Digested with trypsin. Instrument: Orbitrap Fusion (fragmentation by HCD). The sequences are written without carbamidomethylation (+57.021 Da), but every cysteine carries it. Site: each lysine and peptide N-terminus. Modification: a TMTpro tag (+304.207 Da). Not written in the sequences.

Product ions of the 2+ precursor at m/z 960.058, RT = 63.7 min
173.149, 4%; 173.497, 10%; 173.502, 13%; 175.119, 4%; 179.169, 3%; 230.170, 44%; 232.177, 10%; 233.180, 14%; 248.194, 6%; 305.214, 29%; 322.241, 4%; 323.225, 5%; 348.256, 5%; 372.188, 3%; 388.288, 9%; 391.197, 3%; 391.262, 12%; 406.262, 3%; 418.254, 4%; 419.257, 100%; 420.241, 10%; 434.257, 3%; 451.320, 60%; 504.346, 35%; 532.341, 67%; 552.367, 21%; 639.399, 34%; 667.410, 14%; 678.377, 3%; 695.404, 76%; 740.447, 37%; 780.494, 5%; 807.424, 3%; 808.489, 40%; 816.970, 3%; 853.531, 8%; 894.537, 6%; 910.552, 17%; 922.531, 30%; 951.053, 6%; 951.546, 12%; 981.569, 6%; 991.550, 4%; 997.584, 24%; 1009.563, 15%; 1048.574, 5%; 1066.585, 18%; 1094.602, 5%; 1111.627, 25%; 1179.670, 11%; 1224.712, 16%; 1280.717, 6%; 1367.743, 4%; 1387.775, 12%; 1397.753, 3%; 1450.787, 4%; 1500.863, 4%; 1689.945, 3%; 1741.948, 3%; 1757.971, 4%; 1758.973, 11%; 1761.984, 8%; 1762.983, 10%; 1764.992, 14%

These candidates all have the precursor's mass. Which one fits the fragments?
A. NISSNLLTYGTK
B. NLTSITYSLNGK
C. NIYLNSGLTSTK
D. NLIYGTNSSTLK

The answer is C. The b and y ion matches total 7 for A, 5 for B, 21 for C and 7 for D.

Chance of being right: 0.99
Annotation: 419.26 (b1); 695.40 (b3); 532.34 (b2); 451.32 (y1); 808.49 (b4); 740.45 (y4); 504.35 (a2); 639.40 (y3); 922.53 (b5); 305.21 (cleaved tag); 1111.63 (y8); 997.58 (y7); 552.37 (y2); 1066.59 (b7); 910.55 (y6); 1224.71 (y9); 1009.56 (b6); 667.41 (a3); 391.26 (a1); 1387.78 (y10); 951.55 (parent-17^2+); 1179.67 (b8); 853.53 (y5); 981.57 (a6); 1280.72 (b9); 894.54 (a5); 951.05 (parent-18^2+); 780.49 (a4); 1048.57 (b7-18); 1094.60 (y8-17); 1450.79 (b11-18); 1367.74 (b10); 1500.86 (y11); 991.55 (b6-18); 678.38 (b3-17); 372.19 (LNSG internal); 391.20 (YLN internal)